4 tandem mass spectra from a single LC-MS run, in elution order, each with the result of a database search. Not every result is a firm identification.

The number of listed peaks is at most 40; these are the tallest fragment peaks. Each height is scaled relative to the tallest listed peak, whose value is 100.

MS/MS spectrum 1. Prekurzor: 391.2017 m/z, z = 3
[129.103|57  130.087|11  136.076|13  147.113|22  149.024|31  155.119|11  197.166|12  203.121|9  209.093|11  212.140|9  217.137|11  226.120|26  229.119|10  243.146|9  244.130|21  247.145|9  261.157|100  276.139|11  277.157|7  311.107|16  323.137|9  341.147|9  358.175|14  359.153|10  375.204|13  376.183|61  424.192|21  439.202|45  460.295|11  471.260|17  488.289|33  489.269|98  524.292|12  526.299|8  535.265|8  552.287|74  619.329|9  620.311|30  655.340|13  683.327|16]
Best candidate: KM[Oxidation]YLMLDNK
Match probability: 99%
Alternative assignments: -
Annotation:
[129.103|57 [y1-H2O]  130.087|11 [y1-NH3]  136.076|13 [imm(Y)]  147.113|22 [y1]  149.024|31 [?]  155.119|11 [?]  197.166|12 [?]  203.121|9 [?]  209.093|11 [?]  212.140|9 [b2-CH4SO]  217.137|11 [?]  226.120|26 [?]  229.119|10 [internal LD]  243.146|9 [y2-H2O]  244.130|21 [y2-NH3]  247.145|9 [?]  261.157|100 [y2]  276.139|11 [b2]  277.157|7 [internal YL]  311.107|16 [internal M[Oxidation]Y]  323.137|9 [?]  341.147|9 [?]  358.175|14 [y3-H2O]  359.153|10 [?]  375.204|13 [b3-CH4SO]  376.183|61 [y3]  424.192|21 [internal M[Oxidation]YL]  439.202|45 [b3]  460.295|11 [?]  471.260|17 [y4-H2O]  488.289|33 [b4-CH4SO]  489.269|98 [y4]  524.292|12 [a4]  526.299|8 [?]  535.265|8 [b4-NH3]  552.287|74 [b4]  619.329|9 [b5-CH4SO]  620.311|30 [y5]  655.340|13 [?]  683.327|16 [b5]]

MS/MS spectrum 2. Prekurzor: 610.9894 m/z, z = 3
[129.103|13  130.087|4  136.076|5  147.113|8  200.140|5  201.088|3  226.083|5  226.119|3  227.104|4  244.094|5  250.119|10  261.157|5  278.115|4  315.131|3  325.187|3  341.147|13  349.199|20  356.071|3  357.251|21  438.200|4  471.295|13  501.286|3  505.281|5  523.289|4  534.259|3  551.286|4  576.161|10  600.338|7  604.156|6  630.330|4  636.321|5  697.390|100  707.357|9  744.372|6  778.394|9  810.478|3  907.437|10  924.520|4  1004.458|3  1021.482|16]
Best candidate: NYKVMAAENIPENPLK
Match probability: 99%
Alternative assignments: -
Annotation:
[129.103|13 [y1-H2O]  130.087|4 [y1-NH3]  136.076|5 [imm(Y)]  147.113|8 [y1]  200.140|5 [?]  201.088|3 [internal AE]  226.083|5 [internal EN-H2O]  226.119|3 [?]  227.104|4 [internal PE]  244.094|5 [internal EN]  250.119|10 [a2]  261.157|5 [?]  278.115|4 [b2]  315.131|3 [internal AEN]  325.187|3 [internal NIP]  341.147|13 [internal PEN]  349.199|20 [y6^2]  356.071|3 [?]  357.251|21 [y3]  438.200|4 [internal PENP]  471.295|13 [y4]  501.286|3 [?]  505.281|5 [b4]  523.289|4 [?]  534.259|3 [?]  551.286|4 [internal PENPL]  576.161|10 [?]  600.338|7 [y5]  604.156|6 [?]  630.330|4 [?]  636.321|5 [b5]  697.390|100 [y6]  707.357|9 [b6]  744.372|6 [?]  778.394|9 [b7]  810.478|3 [y7]  907.437|10 [b8]  924.520|4 [y8]  1004.458|3 [b9-NH3]  1021.482|16 [b9]]

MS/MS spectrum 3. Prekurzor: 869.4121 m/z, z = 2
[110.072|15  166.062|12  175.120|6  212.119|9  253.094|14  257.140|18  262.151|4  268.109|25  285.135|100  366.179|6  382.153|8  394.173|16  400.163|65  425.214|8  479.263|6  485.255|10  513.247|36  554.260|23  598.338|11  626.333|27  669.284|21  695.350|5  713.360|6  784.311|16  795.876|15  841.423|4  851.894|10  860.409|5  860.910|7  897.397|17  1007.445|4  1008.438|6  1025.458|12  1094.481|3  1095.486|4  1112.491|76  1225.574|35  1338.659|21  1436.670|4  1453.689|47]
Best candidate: FHDLLSQLDDQ[Deamidated]YSR
Match probability: 99%
Alternative assignments: -
Annotation:
[110.072|15 [imm(H)]  166.062|12 [?]  175.120|6 [y1]  212.119|9 [?]  253.094|14 [internal HD]  257.140|18 [a2]  262.151|4 [y2]  268.109|25 [?]  285.135|100 [b2]  366.179|6 [internal HDL]  382.153|8 [b3-H2O]  394.173|16 [?]  400.163|65 [b3]  425.214|8 [y3]  479.263|6 [internal HDLL]  485.255|10 [a4]  513.247|36 [b4]  554.260|23 [y4]  598.338|11 [a5]  626.333|27 [b5]  669.284|21 [y5]  695.350|5 [b6-H2O]  713.360|6 [b6]  784.311|16 [y6]  795.876|15 [y13^2]  841.423|4 [b7]  851.894|10 [?]  860.409|5 [prec-H2O^2]  860.910|7 [prec-H2O^2 isotope]  897.397|17 [y7]  1007.445|4 [y8-H2O]  1008.438|6 [y8-NH3]  1025.458|12 [y8]  1094.481|3 [y9-H2O]  1095.486|4 [y9-H2O isotope]  1112.491|76 [y9]  1225.574|35 [y10]  1338.659|21 [y11]  1436.670|4 [y12-NH3]  1453.689|47 [y12]]

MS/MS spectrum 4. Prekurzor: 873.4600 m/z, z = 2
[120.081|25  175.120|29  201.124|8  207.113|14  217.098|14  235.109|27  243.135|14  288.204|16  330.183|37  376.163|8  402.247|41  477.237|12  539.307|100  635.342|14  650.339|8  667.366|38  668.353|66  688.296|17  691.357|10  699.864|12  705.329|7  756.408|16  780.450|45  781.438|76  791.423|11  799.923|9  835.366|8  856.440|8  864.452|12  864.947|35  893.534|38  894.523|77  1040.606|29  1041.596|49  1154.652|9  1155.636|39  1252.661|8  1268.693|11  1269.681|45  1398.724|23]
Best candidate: FSLENNFLLQ[Deamidated]HNIR
Match probability: 70%
Alternative assignments: FSLENN[Deamidated]FLLQHNIR, 20%
Annotation (best match):
[120.081|25 [imm(F)]  175.120|29 [y1]  201.124|8 [internal SL]  207.113|14 [a2]  217.098|14 [b2-H2O]  235.109|27 [b2]  243.135|14 [internal LE]  288.204|16 [y2]  330.183|37 [b3-H2O]  376.163|8 [internal NNF]  402.247|41 [y3]  477.237|12 [b4]  539.307|100 [y4]  635.342|14 [y10^2]  650.339|8 [?]  667.366|38 [?]  668.353|66 [y5]  688.296|17 [b6-NH3]  691.357|10 [y11-NH3^2]  699.864|12 [y11^2]  705.329|7 [b6]  756.408|16 [y12^2]  780.450|45 [?]  781.438|76 [y6]  791.423|11 [?]  799.923|9 [y13^2]  835.366|8 [b7-NH3]  856.440|8 [?]  864.452|12 [prec-H2O^2]  864.947|35 [prec-NH3^2]  893.534|38 [?]  894.523|77 [y7]  1040.606|29 [?]  1041.596|49 [y8]  1154.652|9 [?]  1155.636|39 [y9]  1252.661|8 [y10-NH3]  1268.693|11 [?]  1269.681|45 [y10]  1398.724|23 [y11]]

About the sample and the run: Organism of origin: Homo sapiens. Digestion of the proteins employed trypsin. Precursor fragmentation: HCD.